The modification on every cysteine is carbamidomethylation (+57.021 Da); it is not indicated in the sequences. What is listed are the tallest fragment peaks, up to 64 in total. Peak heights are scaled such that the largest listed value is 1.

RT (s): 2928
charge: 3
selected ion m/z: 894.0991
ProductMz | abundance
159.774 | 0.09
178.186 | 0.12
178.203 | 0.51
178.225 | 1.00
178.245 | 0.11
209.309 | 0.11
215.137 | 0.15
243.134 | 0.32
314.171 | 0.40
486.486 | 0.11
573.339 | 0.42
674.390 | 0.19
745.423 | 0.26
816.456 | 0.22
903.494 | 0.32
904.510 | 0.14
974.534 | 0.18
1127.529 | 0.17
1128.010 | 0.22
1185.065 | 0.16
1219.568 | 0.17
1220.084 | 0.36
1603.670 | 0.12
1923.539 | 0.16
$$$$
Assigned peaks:
215.137 → a2
243.134 → b2
314.171 → b3
573.339 → y4
674.390 → y5
745.423 → y6
816.456 → y7
903.494 → y8
974.534 → y9
1127.529 → y21^2
1219.568 → y23^2
What it could be: {"LEAIEDDSVKETDSSSASAATPSK[+114.0429]K": "high"}
Mods: a diglycine remnant of ubiquitin on K24; Chemical formula: C109H182N30O48; Monoisotopic mass: 2679.2723 Da; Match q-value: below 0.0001; From protein: Ubiquitin carboxyl-terminal hydrolase 14 (USP14, P54578); Residues: 215-239; Species: Homo sapiens; Order not fixed by the main ion series: L1-E2, E5-S16, P22-K25

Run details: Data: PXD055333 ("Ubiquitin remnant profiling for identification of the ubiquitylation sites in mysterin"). Taxonomy: Homo sapiens. Experimental condition: strain: HEK293T; material: cells; genotype: mysterin RING finger and RZ finger mutant (H4014N/H4509A) overexpression; extract: K-ε-GG ubiquitin remnant peptide enrichment. The proteins were cleaved with trypsin. Mass spectrometer Orbitrap Fusion Lumos, fragmentation HCD.